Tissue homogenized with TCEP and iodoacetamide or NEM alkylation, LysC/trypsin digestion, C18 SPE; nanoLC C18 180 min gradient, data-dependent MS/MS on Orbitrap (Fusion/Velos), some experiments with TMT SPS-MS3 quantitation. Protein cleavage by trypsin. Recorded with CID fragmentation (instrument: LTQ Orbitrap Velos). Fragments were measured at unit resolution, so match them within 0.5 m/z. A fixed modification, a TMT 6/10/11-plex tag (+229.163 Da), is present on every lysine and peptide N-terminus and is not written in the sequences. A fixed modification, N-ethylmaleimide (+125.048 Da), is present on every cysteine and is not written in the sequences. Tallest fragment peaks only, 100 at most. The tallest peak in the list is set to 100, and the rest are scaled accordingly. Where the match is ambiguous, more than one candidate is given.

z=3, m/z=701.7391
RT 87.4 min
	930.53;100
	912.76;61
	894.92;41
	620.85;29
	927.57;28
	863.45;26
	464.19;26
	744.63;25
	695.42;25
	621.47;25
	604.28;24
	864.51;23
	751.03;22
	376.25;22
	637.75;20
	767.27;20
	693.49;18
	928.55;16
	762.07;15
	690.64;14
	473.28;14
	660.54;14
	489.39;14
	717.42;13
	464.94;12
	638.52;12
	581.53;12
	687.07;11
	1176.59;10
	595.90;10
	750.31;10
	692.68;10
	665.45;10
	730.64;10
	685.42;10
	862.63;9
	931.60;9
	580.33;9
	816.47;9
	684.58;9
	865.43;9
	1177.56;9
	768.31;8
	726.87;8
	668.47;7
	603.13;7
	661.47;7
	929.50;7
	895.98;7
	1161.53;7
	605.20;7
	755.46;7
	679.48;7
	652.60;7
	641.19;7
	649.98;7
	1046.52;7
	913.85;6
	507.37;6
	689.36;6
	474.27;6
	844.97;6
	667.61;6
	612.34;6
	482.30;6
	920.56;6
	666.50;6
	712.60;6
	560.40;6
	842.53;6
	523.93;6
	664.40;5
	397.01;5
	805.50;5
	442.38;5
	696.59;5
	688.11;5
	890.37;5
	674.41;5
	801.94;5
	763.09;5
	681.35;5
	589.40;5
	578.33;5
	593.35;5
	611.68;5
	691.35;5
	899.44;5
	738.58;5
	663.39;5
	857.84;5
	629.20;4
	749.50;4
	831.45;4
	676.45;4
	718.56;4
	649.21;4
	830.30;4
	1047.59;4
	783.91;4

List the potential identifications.
TPPGIPAPSEPLLCK, probability 99%

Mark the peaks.
y8++ (620.85); y5 (927.57); b7 (863.45); b5 (695.42); y2 (604.28); y1 (376.25); y5 isotope (928.55); y3 (717.42); b10 (1176.59); b10 isotope (1177.56); y2 isotope (605.20); b5 isotope (696.59); y3 isotope (718.56)

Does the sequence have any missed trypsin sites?
No missed cleavages.

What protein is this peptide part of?
RNA-binding motif, single-stranded-interacting protein 3 (Rbms3, Q8BWL5), residues 202 to 216.